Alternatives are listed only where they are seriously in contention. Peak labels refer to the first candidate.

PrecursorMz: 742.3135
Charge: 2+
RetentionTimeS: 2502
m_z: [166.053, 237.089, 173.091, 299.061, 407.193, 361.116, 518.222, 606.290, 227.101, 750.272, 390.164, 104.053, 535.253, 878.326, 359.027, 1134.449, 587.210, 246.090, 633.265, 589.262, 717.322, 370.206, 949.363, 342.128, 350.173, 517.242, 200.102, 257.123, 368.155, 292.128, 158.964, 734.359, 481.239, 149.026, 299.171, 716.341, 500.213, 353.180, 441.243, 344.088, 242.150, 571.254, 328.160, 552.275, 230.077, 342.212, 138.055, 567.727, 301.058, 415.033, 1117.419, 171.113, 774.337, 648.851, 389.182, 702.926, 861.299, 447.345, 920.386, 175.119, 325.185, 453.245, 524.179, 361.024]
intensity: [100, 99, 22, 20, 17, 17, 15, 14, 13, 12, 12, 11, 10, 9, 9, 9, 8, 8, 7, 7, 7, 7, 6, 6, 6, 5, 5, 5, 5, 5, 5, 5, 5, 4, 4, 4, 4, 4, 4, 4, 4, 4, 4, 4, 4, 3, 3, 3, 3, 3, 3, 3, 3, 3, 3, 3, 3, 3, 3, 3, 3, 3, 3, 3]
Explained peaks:
m/z 104.05: immonium M
m/z 166.05: y1
m/z 171.11: internal GL
m/z 173.09: y2-64
m/z 200.10: internal QA
m/z 227.10: internal PE
m/z 230.08: internal ND
m/z 237.09: y2
m/z 242.15: internal GLA
m/z 246.09: b2
m/z 257.12: internal AQG
m/z 292.13: internal YQ
m/z 299.17: internal QGL
m/z 328.16: internal QAQ
m/z 342.13: internal DPE
m/z 344.09: b3-17
m/z 350.17: y3
m/z 361.12: b3
m/z 370.21: internal AQGL
m/z 389.18: y4-18
m/z 390.16: internal PEY
m/z 407.19: y4
m/z 518.22: y5-17
m/z 535.25: y5
m/z 587.21: b5
m/z 589.26: y6-17
m/z 606.29: y6
m/z 717.32: y7-17
m/z 750.27: b6
m/z 861.30: b7-17
m/z 878.33: b7
m/z 949.36: b8
m/z 1117.42: b10-17
m/z 1134.45: b10
Ranking:
#1 MNDPEYQAQGLAM[Oxidation] [secure]
Mods: oxidation on M13
Precursor error: +0.4 ppm
Bonds covered: 10 of 12
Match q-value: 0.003
Protein: E3 ubiquitin-protein ligase RNF31 (RNF31, Q96EP0)
Position in protein: 850-862
Protein's organism: Homo sapiens
Observed mass: 1482.612 Da
Residues the ladder does not order: M1-N2, P4-E5

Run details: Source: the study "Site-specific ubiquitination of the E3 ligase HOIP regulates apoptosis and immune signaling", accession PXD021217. Sample origin: Homo sapiens. Conditions of this sample: strain: HEK293T; material: cells; extract: GST-linear TUBE pulldown, in-gel tryptic digest. Protease for the digest: trypsin. These are HCD spectra acquired on Q Exactive.